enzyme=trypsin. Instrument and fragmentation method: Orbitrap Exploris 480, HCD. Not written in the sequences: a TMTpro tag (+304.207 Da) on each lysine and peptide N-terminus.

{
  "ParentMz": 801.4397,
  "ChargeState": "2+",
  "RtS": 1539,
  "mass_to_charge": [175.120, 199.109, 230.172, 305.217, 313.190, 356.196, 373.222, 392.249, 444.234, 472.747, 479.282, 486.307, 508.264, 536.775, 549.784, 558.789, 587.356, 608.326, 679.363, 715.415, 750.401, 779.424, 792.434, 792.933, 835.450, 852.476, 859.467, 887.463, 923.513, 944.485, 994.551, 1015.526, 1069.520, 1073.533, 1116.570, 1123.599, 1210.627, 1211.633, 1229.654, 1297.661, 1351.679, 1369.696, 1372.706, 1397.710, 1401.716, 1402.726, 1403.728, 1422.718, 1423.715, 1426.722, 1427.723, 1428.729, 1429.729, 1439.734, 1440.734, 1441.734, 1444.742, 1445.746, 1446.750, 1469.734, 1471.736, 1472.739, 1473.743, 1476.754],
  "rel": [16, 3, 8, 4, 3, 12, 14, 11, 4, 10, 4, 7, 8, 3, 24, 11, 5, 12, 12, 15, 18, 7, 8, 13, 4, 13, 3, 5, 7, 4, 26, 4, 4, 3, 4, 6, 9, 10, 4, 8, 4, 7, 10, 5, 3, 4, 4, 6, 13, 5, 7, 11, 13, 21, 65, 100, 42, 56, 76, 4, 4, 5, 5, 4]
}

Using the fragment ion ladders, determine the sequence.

The precursor m/z of 801.4397 at charge 2+ translates to a neutral mass of 1600.865 Da.

Reading from the C-terminal end, the y series starts at water plus a proton (19.018):
y1 175.120: +156.102 = R
y3 373.222: +198.102 = a gap, perhaps P + T
y4 486.307: +113.085 = L/I
y5 587.356: +101.049 = T
y 715.415: +128.059 = a gap, perhaps Q, or A + G
y 852.476: +137.061 = H
y 923.513: +71.037 = A
y 994.551: +71.038 = A
y 1123.599: +129.048 = E
y 1210.627: +87.028 = S
Taking the last y ion from MH+ leaves 391.25 = S with the terminal +304.21

b-ion series, N-terminus onward, starting at 1.007 (a proton):
b1 392.249: +391.242 = S with the terminal +304.21
b2 479.282: +87.033 = S
b3 608.326: +129.044 = E
b4 679.363: +71.037 = A
b5 750.401: +71.038 = A
b6 887.463: +137.062 = H
b7 944.485: +57.022 = G
b8 1015.526: +71.041 = A
b9 1116.570: +101.044 = T
b10 1229.654: +113.084 = L/I
Remaining mass between the last b ion and MH+ - H2O: 354.21 = an unresolved gap

Together the steps give SSEAAHGATL{198.102}R, with each open stretch written as its mass. Read L as L or I.

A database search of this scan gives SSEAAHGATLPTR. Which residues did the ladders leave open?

PT accounts for the 198.102 gap (calc. 198.100).
Whole peptide: calculated 1600.849 Da, measured 1600.865.

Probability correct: 99%
Peak assignments: 175.120 y1, 373.222 y3, 486.307 y4, 587.356 y5, 715.415 y7, 852.476 y8, 923.513 y9, 994.551 y10, 1123.599 y11, 1210.627 y12, 392.249 b1, 479.282 b2, 608.326 b3, 679.363 b4, 750.401 b5, 887.463 b6, 444.234 b6²⁺, 944.485 b7, 472.747 b7²⁺, 1015.526 b8, 508.264 b8²⁺, 1116.570 b9, 558.789 b9²⁺, 1229.654 b10, 356.196 y3-NH3, 835.450 y8-NH3, 549.784 b9-H2O²⁺, 859.467 a6, 792.434 prec-H2O²⁺, 305.217 whole tag, 792.933 prec-H2O²⁺+i, 1211.633 y12+i